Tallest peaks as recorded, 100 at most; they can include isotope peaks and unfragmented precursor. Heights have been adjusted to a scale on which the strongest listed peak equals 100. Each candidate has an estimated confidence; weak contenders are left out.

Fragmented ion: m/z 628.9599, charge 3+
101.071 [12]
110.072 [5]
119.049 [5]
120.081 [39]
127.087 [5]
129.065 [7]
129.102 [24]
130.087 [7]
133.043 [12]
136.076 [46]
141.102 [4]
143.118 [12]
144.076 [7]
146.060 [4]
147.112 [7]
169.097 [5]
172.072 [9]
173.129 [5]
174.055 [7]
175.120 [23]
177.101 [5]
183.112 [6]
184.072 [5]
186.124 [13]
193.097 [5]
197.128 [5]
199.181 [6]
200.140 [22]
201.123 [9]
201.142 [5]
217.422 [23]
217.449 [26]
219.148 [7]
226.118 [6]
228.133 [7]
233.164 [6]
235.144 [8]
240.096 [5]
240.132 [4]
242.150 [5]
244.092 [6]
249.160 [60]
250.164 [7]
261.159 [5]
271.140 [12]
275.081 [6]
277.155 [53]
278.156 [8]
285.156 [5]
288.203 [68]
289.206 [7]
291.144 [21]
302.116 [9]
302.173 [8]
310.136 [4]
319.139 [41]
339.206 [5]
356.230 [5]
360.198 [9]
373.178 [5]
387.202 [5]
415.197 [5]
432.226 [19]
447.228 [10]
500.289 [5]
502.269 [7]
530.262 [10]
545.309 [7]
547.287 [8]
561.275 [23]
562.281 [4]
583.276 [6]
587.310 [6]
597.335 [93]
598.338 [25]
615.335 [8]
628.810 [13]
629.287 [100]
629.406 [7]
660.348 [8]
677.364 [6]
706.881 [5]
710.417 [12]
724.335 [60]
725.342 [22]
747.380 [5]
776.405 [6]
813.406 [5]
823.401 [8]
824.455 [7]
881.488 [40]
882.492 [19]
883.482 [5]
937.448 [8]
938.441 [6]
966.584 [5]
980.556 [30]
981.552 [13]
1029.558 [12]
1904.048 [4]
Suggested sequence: [Carbamidomethyl]-NFILDQC[Carbamidomethyl]NVYNSGQR 85%
Modifications: carbamidomethylation on the N-terminus and carbamidomethylation on C7 | Precursor mass error: -0.3 ppm | Matched intensity: 28% | Cleavages seen: 12 of 14 | Order taken from the database: Q6-C7, G13-Q14
Assignments: imm(Q) at 101.071; imm(F) at 120.081; imm(C(cam)) at 133.043; imm(Y) at 136.076; a1 at 144.076; b1 at 172.072; y1 at 175.120; a2 at 291.144; b2-NH3 at 302.116; b2 at 319.139; y3 at 360.198; b3-NH3 at 415.197; b3 at 432.226; y4 at 447.228; b4 at 545.309; y5 at 561.275; y5 isotope at 562.281; b5 at 660.348; y6 at 724.335; y6 isotope at 725.342; y7 at 823.401; y8 at 937.448

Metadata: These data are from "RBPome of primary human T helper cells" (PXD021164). This one is from Homo sapiens. UV crosslinking, oligo-dT capture, RNase A elution, acetone precipitation, urea denaturation, reduction/alkylation, Lys-C/trypsin digestion, C18 StageTip; EASY-nLC 1000, 50 cm C18 column, 100-min gradient, Q Exactive HF-X, DDA top 12 HCD, positive mode. Recorded for this sample: material: CD4+ T helper cells (TH0 culture); treatment: UV crosslinking; extract: oligo-dT RNA interactome capture eluate, RNase treated. Digestion of the proteins employed trypsin. The method of fragmentation was HCD.